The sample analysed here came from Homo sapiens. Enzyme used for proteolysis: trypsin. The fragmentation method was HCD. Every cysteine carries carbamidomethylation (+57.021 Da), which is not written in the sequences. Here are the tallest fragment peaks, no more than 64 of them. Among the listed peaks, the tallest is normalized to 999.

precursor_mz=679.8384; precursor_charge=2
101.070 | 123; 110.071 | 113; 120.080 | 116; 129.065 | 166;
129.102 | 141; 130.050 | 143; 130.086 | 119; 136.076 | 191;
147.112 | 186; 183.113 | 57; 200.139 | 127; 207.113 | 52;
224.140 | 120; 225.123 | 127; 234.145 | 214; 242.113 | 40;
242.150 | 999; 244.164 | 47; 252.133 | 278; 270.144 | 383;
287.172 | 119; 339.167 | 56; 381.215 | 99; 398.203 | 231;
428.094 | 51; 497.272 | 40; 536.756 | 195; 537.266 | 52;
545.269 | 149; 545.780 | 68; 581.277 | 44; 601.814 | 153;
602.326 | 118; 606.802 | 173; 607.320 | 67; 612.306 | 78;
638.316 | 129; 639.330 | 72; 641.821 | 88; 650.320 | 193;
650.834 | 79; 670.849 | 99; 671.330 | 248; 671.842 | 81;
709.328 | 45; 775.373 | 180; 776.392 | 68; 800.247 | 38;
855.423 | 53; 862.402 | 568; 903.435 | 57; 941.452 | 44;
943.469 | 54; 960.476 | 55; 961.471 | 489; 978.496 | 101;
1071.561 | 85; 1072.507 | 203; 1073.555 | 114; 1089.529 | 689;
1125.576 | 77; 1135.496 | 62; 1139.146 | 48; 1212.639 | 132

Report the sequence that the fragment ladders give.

The neutral mass of the precursor (m/z 679.8384, 2+) is 1357.662 Da.

We read the y series from the C-terminus, starting from water plus a proton (19.018):
y1 147.112: +128.094 = K
y2 234.145: +87.033 = S
y3 381.215: +147.070 = F
y5 638.316: +257.101 = perhaps A + W, or C(+57.02) + P, or E + Q (order unknown)
y6 775.373: +137.057 = H
y7 862.402: +87.029 = S
y8 961.471: +99.069 = V
y9 1089.529: +128.058 = Q
Whole peptide (MH+) minus the last y ion: 269.14 = an open gap

From the N-terminus, the b series, with one proton (1.007) as its origin:
b? 270.144: +269.137 = an open gap
b? 398.203: +128.059 = Q
b? 497.272: +99.069 = V

That gives [gap 269.137]QVSH[gap 257.101]FSK; these steps do not settle the rest.

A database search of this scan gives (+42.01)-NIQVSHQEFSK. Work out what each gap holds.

269.137 Da is (+42.01)-NI, whose residues add up to 269.138.
257.101 Da is QE, whose residues add up to 257.101.
Whole peptide: calculated 1357.663 Da, measured 1357.662.

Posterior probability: 0.99
Marked peaks: {"101.070": "immonium Q", "110.071": "immonium H", "120.080": "immonium F", "129.065": "a1", "129.102": "y1-H2O", "130.086": "y1-NH3", "147.112": "y1", "234.145": "y2", "242.150": "a2", "252.133": "b2-H2O", "270.144": "b2", "381.215": "y3", "398.203": "b3", "497.272": "b4", "536.756": "y9-NH3(2+)", "545.269": "y9(2+)", "601.814": "y10(2+)", "638.316": "y5", "671.330": "precursor-NH3(2+)", "775.373": "y6", "862.402": "y7", "943.469": "y8-H2O", "961.471": "y8", "1072.507": "y9-NH3", "1089.529": "y9"}